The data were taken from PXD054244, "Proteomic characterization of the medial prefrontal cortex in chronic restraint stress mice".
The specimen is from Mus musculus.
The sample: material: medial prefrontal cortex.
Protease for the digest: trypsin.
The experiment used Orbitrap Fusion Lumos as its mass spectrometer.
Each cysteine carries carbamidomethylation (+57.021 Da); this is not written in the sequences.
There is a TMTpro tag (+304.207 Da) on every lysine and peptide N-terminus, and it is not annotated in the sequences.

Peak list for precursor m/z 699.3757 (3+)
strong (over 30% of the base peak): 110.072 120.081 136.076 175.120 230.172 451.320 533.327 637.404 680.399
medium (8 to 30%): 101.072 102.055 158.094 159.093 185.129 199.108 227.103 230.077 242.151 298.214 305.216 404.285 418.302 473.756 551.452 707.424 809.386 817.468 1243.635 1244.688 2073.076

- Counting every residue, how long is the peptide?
  It has 11 residues.

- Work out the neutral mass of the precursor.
  Neutral mass = 3 × (m/z − 1.00728) = 2095.105 Da.

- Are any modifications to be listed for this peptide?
  No, there is none to report.

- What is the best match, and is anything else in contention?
  VEFHEPETWWK
Est. probability: 0.99
Also possible: nothing close

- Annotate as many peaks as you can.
  110.072: imm. H
451.320: y1
680.399: b3
120.081: imm. F
637.404: y2
533.327: b2
305.216: cleaved tag
227.103: int. EP
102.055: imm. E
159.093: imm. W
817.468: b4
473.756: b5^2+
199.108: int. EP-28
404.285: b1

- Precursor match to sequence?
  Taking 699.3747 as the calculated m/z, the error equals +1.4 ppm.

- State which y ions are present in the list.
  y1 and y2.

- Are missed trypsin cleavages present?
  No missed cleavages.